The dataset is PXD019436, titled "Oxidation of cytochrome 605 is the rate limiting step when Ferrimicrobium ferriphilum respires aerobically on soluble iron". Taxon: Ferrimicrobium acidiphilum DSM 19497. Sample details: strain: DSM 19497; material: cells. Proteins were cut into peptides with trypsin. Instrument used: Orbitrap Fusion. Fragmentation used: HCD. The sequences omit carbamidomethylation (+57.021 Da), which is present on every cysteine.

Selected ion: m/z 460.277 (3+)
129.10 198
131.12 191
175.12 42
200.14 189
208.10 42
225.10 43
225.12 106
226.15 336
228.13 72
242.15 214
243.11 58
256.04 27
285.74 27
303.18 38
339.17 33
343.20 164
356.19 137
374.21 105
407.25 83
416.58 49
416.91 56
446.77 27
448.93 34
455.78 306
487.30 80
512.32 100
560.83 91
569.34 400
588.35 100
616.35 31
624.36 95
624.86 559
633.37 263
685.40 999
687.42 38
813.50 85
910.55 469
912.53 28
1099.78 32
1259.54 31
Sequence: LQNLPKPTIAQR (very high)
PTMs: none
Backbone bonds with an ion: 11 of 11
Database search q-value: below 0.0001
Protein: Trehalose import ATP-binding protein SugC (sugC2, A0A0D8FRC8)
Protein positions: 103-114
Measured neutral mass: 1377.809 Da
Order taken from the database: none
Explained peaks: 685.40: y6, 624.86: y11-NH3++, 910.55: y8, 569.34: y10++, 226.15: int. PK, 455.78: y8++, 633.37: y11++, 242.15: b2, 200.14: int. NL-CO, 343.20: y6++, 356.19: b3, 225.12: b2-NH3, 374.21: y3, 588.35: y5, 512.32: y9++, 624.36: y11-H2O++, 560.83: y10-NH3++, 813.50: y7, 407.25: y7++, 487.30: y4, 228.13: int. NL, 243.11: int. QN, 175.12: y1, 303.18: y2, 339.17: b3-NH3